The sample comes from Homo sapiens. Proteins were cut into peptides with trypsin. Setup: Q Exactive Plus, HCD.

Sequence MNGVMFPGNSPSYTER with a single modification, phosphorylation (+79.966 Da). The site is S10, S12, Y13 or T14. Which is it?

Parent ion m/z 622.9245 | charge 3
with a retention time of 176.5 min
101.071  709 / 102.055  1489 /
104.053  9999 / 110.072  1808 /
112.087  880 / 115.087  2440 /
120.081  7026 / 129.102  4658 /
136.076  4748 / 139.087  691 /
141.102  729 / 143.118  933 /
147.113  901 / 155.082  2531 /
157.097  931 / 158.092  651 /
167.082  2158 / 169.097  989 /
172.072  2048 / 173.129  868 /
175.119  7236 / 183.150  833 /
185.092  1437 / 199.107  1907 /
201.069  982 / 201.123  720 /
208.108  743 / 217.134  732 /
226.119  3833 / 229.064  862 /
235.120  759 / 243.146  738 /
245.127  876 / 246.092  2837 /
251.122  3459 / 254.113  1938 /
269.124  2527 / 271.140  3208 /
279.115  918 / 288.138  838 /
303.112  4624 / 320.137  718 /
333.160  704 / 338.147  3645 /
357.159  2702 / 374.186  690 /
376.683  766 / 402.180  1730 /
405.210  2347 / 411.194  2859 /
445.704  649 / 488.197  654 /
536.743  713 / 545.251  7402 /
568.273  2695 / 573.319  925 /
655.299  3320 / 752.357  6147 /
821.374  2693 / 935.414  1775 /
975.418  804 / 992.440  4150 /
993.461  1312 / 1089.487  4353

MNGVMFPGNS(ph)PSYTER, with S10 as the site. The assignment to S10 agrees with y6(2+) at 376.683, y5 at 655.299 and y6 at 752.357, while the assignment to S12 does not. y4 at 568.273, y5 at 655.299 and y6 at 752.357 can be explained by S10 but not by Y13. What is seen for y4 at 568.273, y5 at 655.299 and y6 at 752.357 fits S10 and does not fit T14.

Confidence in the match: 99%
Peak assignments:
| m/z | ion |
|---|---|
| 175.119 | y1 |
| 405.210 | y3 |
| 568.273 | y4 |
| 655.299 | y5 |
| 752.357 | y6 |
| 376.683 | y6(2+) |
| 246.092 | b2 |
| 303.112 | b3 |
| 402.180 | b4 |
| 158.092 | y1-17 |
| 821.374 | y7-98 |
| 411.194 | y7-98(2+) |
| 935.414 | y8-98 |
| 992.440 | y9-98 |
| 1089.487 | y10-98 |
| 545.251 | y10-98(2+) |
| 229.064 | b2-17 |
| 374.186 | a4 |
| 129.102 | internal GV-28 |
| 155.082 | internal PG |
| 157.097 | internal GV |
| 167.082 | internal PS-18 |
| 172.072 | internal NG |
| 185.092 | internal PS |
| 217.134 | internal FP-28 |
| 245.127 | internal FP |
| 251.122 | internal MF-28 |
| 269.124 | internal PGN |
| 271.140 | internal NGV |
| 279.115 | internal MF |
| 288.138 | internal GVM |
| 102.055 | immonium E |
| 104.053 | immonium M |
| 112.087 | immonium R-17 |
| 120.081 | immonium F |
| 136.076 | immonium Y |